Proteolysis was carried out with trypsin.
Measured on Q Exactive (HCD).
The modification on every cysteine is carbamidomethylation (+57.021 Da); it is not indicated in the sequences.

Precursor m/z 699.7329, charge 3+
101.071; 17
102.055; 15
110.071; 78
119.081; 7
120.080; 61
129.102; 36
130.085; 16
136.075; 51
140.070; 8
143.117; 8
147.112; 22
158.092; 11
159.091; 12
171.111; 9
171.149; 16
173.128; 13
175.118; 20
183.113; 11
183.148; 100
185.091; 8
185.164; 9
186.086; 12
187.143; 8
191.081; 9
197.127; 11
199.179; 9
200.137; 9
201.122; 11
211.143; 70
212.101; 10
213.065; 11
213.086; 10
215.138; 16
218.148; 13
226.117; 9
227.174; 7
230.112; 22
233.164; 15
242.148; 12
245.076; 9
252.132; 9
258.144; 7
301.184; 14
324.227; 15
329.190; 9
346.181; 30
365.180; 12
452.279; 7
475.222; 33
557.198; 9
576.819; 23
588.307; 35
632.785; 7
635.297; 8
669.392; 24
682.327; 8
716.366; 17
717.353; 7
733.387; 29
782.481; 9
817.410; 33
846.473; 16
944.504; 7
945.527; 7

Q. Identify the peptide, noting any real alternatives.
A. PLLQSVLTYHVLPATVM[+15.9949]AK, fairly high, 95%

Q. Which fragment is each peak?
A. {"a2": 183.148, "immonium H": 110.071, "b2": 211.143, "immonium Y": 136.075, "y1-18": 129.102, "y7": 733.387, "y7-64": 669.392, "b10^2": 576.819, "y1": 147.112, "y7-17": 716.366, "immonium Q": 101.071, "internal-LT": 215.138, "y1-17": 130.085, "y8": 846.473, "b3": 324.227, "y3-64": 301.184, "y2": 218.148, "y3": 365.180, "internal-LQ": 242.148, "internal-LT-18": 197.127, "y2-17": 201.122, "internal-LL-28": 199.179, "y2-18": 200.137, "internal-LT-28": 187.143, "b4": 452.279, "y9": 945.527, "internal-LL": 227.174}

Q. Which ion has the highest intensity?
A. That's a2 at m/z 183.148, in other words the first 2 residues (PL), charge 1+, minus CO.